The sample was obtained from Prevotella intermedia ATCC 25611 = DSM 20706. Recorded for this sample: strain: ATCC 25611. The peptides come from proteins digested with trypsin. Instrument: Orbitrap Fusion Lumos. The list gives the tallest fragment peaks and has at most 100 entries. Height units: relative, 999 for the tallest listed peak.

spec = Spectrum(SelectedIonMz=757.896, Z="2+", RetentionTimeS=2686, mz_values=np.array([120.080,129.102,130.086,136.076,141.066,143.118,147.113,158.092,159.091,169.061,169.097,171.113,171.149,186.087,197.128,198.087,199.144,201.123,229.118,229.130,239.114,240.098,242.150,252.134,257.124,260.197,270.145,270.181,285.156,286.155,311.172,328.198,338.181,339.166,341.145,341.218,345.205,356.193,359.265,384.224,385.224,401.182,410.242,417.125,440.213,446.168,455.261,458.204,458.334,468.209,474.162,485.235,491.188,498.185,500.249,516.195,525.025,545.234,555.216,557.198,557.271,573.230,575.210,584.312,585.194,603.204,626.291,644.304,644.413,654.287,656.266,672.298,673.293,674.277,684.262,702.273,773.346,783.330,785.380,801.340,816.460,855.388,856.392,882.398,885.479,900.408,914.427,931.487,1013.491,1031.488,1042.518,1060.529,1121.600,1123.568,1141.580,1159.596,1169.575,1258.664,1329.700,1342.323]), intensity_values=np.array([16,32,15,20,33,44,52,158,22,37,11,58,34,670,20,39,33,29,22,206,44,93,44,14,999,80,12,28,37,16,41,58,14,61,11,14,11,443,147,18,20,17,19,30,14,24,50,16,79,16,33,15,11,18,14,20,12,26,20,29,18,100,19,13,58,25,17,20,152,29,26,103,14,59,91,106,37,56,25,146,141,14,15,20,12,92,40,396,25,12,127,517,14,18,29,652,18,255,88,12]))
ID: NAAVVEN(deam)GDWVVLK
P(correct): 99%
Modified residues: deamidation on N7
Share of listed intensity explained: 78%
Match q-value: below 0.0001
Labelled peaks:
m/z 147.11: y1 +K
m/z 260.20: y2 +L
m/z 359.27: y3 +V
m/z 458.33: y4 +V
m/z 644.41: y5 +W
m/z 816.46: y7 +GD
m/z 931.49: y8 +N(deam)
m/z 1060.53: y9 +E
m/z 1159.60: y10 +V
m/z 1258.66: y11 +V
m/z 1329.70: y12 +A
m/z 186.09: b2 +NA
m/z 257.12: b3 +A
m/z 356.19: b4 +V
m/z 455.26: b5 +V
m/z 129.10: y1-H2O
m/z 130.09: y1-NH3
m/z 1042.52: y9-H2O
m/z 1141.58: y10-H2O
m/z 169.06: b2-NH3
m/z 239.11: b3-H2O
m/z 240.10: b3-NH3
m/z 338.18: b4-H2O
m/z 339.17: b4-NH3
m/z 158.09: a2
m/z 229.13: a3
m/z 328.20: a4
m/z 143.12: AV-CO internal
m/z 171.11: AV internal
m/z 171.15: VV-CO internal
m/z 199.14: VV internal
m/z 201.12: VE-CO internal
m/z 229.12: VE internal
m/z 242.15: AAV internal
m/z 270.18: AVV internal
m/z 286.16: WV internal
m/z 341.22: AAVV internal
m/z 385.22: WVV internal
m/z 401.18: DWV internal
m/z 417.13: EN(deam)GD internal
m/z 458.20: GDWV internal
m/z 474.16: N(deam)GDW internal
m/z 500.25: DWVV internal
m/z 159.09: immonium W